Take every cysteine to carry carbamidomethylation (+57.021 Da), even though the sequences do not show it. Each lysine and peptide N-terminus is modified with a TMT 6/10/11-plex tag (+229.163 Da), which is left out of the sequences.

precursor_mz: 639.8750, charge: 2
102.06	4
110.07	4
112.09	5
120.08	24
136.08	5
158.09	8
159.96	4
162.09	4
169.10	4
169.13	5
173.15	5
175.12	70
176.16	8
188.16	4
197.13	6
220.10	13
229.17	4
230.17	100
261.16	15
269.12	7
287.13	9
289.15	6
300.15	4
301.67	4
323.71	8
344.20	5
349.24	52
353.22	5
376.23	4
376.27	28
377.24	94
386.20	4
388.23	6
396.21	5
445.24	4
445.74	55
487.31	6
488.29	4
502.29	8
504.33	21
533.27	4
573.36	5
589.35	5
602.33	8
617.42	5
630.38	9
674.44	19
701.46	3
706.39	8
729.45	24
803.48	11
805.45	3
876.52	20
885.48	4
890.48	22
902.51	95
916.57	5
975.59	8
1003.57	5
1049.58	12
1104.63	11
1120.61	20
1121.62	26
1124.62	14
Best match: FPVGVFVER
Reliability: 99%
PTMs: only the fixed ones
Calculated monoisotopic mass: 1277.7335 Da
Mass error: +1.5 ppm
Backbone bonds with an ion: 8 of 8
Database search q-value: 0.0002
Annotation:
immonium E	102.06
immonium R-17	112.09
immonium F	120.08
y1-17	158.09
internal PV-28	169.13
y1	175.12
internal PV	197.13
intact tag	230.17
y2-17	287.13
a1	349.24
internal PVGV	353.22
b1	377.24
y3-17	386.20
y4-17	533.27
b3	573.36
b4	630.38
a5	701.46
y6	706.39
b5	729.45
y7	805.45
b6	876.52
y8-17	885.48
y8	902.51
b7	975.59
b8	1104.63

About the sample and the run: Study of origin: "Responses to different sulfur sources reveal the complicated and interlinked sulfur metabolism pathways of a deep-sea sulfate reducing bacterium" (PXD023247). The material is from Oceanidesulfovibrio marinus. Proteins were proteolysed with trypsin. Instrument: Q Exactive Plus (fragmentation by HCD).